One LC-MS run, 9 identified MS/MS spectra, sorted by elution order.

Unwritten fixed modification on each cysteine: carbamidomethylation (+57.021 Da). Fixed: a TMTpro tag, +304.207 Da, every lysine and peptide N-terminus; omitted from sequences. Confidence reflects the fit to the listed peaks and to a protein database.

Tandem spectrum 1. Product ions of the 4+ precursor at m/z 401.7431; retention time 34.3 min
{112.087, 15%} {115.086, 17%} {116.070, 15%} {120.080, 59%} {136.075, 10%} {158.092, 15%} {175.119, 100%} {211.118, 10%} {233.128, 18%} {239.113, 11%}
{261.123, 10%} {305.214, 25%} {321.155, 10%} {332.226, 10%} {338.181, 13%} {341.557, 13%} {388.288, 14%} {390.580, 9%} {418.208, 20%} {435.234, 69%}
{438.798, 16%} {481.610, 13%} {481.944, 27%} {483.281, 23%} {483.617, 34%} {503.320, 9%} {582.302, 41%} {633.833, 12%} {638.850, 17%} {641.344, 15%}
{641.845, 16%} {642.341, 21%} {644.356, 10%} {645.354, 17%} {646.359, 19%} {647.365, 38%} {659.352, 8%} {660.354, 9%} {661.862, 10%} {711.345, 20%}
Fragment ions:
175.119	y(1)
338.181	y(2)
435.234	y(3)
582.302	y(4)
711.345	y(5)
341.557	b(3)+++
390.580	b(4)+++
158.092	y(1)-NH3
321.155	y(2)-NH3
418.208	y(3)-NH3
438.798	b(2)-NH3++
503.320	b(3)-NH3++
233.128	internal-PY-CO
261.123	internal-PY
112.087	Imm-R-NH3
120.080	Imm-F
136.075	Imm-Y
305.214	tag ion
First choice: RKEFPYR
ID confidence: 0.99
Formula: C62[13C]14H120N16[15N]4O17
Matched intensity: 56%
Protein: Complement C5 (C5, P01031)

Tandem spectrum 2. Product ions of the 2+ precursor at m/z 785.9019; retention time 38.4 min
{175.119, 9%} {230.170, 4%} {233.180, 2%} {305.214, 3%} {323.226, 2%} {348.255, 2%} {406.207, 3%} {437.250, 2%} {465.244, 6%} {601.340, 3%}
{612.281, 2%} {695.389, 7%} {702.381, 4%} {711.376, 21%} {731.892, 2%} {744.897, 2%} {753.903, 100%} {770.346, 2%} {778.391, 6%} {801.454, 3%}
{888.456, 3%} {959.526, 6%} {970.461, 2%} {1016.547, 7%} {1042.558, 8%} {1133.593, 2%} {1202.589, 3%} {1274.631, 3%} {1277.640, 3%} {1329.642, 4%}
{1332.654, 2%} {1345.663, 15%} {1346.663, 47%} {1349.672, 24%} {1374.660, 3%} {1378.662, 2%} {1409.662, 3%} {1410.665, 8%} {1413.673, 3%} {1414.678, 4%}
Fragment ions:
175.119	y(1)
601.340	y(5)
702.381	y(6)
801.454	y(7)
959.526	y(9)
465.244	b(1)
612.281	b(2)
770.346	b(4)
970.461	b(6)
1042.558	y(10)-CH4SO
1133.593	b(8)-CH4SO
1378.662	b(10)-H2O
437.250	a(1)
753.903	precursor-CH4SO++
305.214	tag ion
First choice: CM(ox)GTVTLNQAR
ID confidence: 0.90
Formula: C57[13C]7H112N18[15N]2O21S2
Matched intensity: 45%
Protein: Cathelicidin antimicrobial peptide (CAMP, P49913)

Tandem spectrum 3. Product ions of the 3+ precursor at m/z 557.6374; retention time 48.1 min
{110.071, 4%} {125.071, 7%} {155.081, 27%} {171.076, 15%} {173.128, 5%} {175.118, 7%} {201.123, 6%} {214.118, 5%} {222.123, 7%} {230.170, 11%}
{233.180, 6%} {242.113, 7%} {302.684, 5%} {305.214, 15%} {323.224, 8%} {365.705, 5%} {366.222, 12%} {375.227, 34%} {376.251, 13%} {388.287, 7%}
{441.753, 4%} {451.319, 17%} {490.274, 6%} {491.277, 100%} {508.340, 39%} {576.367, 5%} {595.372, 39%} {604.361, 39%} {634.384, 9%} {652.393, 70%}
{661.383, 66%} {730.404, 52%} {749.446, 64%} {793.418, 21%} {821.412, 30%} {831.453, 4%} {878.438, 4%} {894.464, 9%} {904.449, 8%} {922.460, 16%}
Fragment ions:
451.319	y(1)
508.340	y(2)
595.372	y(3)
652.393	y(4)
749.446	y(5)
375.227	y(5)++
376.251	b(1)
491.277	b(2)
604.361	b(3)
661.383	b(4)
821.412	b(5)
922.460	b(6)
634.384	y(4)-H2O
366.222	y(5)-H2O++
904.449	b(6)-H2O
576.367	a(3)
793.418	a(5)
894.464	a(6)
155.081	internal-PG
242.113	internal-PGS
305.214	tag ion
First choice: ADIGCTPGSGK
ID confidence: 0.99
Formula: C58[13C]14H121N15[15N]4O23S
Matched intensity: 79%
Protein: Complement C3 (C3, P01024)

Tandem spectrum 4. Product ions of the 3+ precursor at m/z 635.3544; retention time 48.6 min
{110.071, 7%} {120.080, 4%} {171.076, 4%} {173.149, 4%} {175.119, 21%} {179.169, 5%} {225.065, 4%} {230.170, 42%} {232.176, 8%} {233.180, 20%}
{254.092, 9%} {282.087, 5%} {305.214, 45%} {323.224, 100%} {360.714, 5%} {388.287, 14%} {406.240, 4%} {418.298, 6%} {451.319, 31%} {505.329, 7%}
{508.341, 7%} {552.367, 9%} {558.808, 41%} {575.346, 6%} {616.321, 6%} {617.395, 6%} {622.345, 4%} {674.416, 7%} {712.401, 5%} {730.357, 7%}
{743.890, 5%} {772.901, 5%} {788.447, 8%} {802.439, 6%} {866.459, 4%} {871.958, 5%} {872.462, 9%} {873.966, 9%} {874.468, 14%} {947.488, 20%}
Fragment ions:
175.119	y(1)
802.439	y(7)
558.808	y(10)++
616.321	y(11)++
743.890	y(14)++
418.298	b(1)
505.329	b(2)
788.447	b(5)
305.214	tag ion
First choice: LSPADGTRGQEITVR
ID confidence: 0.90
Formula: C74[13C]7H139N23[15N]2O27
Matched intensity: 27%
Protein: Collagen alpha-1(XII) chain (COL12A1, Q99715)

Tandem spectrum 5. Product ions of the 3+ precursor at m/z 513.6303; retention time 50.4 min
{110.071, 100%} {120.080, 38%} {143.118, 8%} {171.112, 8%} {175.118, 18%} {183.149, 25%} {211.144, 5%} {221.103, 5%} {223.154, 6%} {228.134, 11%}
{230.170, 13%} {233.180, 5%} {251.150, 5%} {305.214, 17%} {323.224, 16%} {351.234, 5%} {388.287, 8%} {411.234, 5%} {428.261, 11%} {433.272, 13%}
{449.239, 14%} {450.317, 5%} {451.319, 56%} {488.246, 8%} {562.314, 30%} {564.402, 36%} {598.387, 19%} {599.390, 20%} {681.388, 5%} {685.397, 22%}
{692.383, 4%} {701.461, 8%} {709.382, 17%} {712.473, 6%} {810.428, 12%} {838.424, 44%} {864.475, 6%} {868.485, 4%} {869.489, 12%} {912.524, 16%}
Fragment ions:
451.319	y(1)
564.402	y(2)
701.461	y(3)
351.234	y(3)++
433.272	b(1)
562.314	b(2)
709.382	b(3)
838.424	b(4)
488.246	b(5)++
681.388	a(3)
810.428	a(4)
223.154	internal-HL-CO
251.150	internal-HL
110.071	Imm-H
120.080	Imm-F
305.214	tag ion
First choice: QEFEHLK
ID confidence: 0.99
Formula: C58[13C]14H113N13[15N]4O19
Matched intensity: 60%
Protein: Laminin subunit alpha-4 (LAMA4, Q16363)

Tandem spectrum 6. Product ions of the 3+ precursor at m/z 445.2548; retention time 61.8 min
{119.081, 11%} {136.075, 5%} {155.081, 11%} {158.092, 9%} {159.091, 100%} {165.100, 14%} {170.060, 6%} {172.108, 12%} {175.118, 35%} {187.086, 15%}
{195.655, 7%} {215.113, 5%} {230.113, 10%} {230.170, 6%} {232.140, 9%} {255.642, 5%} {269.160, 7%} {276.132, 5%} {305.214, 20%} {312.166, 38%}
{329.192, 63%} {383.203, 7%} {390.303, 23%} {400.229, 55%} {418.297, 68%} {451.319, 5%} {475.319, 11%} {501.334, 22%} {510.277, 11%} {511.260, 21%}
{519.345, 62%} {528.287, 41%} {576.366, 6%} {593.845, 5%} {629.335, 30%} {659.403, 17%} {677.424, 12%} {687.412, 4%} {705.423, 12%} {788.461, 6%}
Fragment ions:
175.118	y(1)
232.140	y(2)
329.192	y(3)
165.100	y(3)++
400.229	y(4)
528.287	y(5)
629.335	y(6)
418.297	b(1)
519.345	b(2)
705.423	b(3)
158.092	y(1)-NH3
215.113	y(2)-NH3
312.166	y(3)-NH3
383.203	y(4)-NH3
511.260	y(5)-NH3
501.334	b(2)-H2O
687.412	b(3)-H2O
788.461	b(4)-H2O
390.303	a(1)
677.424	a(3)
155.081	internal-PG
230.113	internal-TQ
159.091	Imm-W
305.214	tag ion
First choice: ITWTQAPGR
ID confidence: 0.99
Formula: C54[13C]7H97N15[15N]2O16
Matched intensity: 84%
Protein: Collagen alpha-1(XII) chain (COL12A1, Q99715)

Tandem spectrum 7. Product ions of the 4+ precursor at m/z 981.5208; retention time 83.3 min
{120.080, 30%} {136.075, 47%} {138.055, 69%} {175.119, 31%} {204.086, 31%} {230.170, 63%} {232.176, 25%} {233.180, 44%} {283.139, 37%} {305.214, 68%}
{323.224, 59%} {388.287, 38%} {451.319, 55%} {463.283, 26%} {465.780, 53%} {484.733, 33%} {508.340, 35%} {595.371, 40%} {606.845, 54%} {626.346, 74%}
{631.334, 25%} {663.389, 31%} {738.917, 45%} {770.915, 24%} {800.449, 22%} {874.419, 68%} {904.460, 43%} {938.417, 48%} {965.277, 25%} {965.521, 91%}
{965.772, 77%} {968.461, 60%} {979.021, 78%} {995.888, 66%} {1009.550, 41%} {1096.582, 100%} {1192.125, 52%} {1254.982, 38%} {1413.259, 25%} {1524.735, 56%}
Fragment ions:
175.119	y(1)
1009.550	y(9)
1096.582	y(10)
1524.735	y(14)
979.021	y(15)++
1192.125	y(19)++
995.888	y(22)+++
938.417	b(6)
770.915	b(9)++
800.449	b(14)+++
631.334	b(4)-CH4SO
874.419	b(6)-CH4SO
965.521	precursor-CH4SO++++
305.214	tag ion
965.772	precursor-CH4SO++++ isotope
First choice: GM(ox)ADQDGLKPTIDKPSEDSPPLEMLGPR
ID confidence: 0.90
Formula: C151[13C]21H283N37[15N]6O55S2
Matched intensity: 44%
Protein: Inter-alpha-trypsin inhibitor heavy chain H1 (ITIH1, P19827)

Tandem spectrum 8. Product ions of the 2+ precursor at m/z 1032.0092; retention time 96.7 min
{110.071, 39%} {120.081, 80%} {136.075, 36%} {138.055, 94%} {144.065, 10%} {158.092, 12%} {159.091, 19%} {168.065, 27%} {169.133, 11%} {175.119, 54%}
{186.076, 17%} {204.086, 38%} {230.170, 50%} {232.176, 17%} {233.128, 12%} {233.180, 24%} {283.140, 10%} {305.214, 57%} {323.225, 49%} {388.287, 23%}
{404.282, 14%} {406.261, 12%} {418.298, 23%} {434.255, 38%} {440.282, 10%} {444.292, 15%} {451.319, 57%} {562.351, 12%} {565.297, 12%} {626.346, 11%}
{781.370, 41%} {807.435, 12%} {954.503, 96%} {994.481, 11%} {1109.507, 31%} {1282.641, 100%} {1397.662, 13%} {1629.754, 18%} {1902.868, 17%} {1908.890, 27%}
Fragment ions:
175.119	y(1)
444.292	y(4)
807.435	y(7)
954.503	y(8)
1282.641	y(12)
1397.662	y(13)
1629.754	y(15)
434.255	b(1)
565.297	b(2)
781.370	b(4)
994.481	b(7)
1109.507	b(8)
158.092	y(1)-NH3
406.261	a(1)
120.081	Imm-F
305.214	tag ion
First choice: EMTDGGVDFSFEVIGR
ID confidence: 0.99
Formula: C84[13C]7H140N20[15N]2O30S
Matched intensity: 48%

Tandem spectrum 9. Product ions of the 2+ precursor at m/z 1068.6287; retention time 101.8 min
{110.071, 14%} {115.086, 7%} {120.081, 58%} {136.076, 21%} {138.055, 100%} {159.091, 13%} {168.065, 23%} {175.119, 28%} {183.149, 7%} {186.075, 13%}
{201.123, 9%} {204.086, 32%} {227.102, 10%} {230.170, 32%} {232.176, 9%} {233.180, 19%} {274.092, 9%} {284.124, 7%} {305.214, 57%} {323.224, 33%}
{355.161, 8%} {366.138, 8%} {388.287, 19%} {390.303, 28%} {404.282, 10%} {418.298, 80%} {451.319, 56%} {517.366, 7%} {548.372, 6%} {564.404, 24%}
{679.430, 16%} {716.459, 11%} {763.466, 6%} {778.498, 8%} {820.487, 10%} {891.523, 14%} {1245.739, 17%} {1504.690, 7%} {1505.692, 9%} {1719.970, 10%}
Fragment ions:
451.319	y(1)
564.404	y(2)
679.430	y(3)
778.498	y(4)
1245.739	y(8)
418.298	b(1)
763.466	b(4)
820.487	b(5)
891.523	b(6)
390.303	a(1)
355.161	internal-PEQ
120.081	Imm-F
305.214	tag ion
First choice: LPTFGAPEQLVDLK
ID confidence: 0.99
Formula: C87[13C]14H164N18[15N]4O27
Matched intensity: 45%
Protein: E3 ubiquitin/ISG15 ligase TRIM25 (TRIM25, Q14258)

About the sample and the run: The sample was sourced from Homo sapiens. Proteins were subjected to digestion with trypsin. Run on Orbitrap Exploris 480, fragmented with HCD.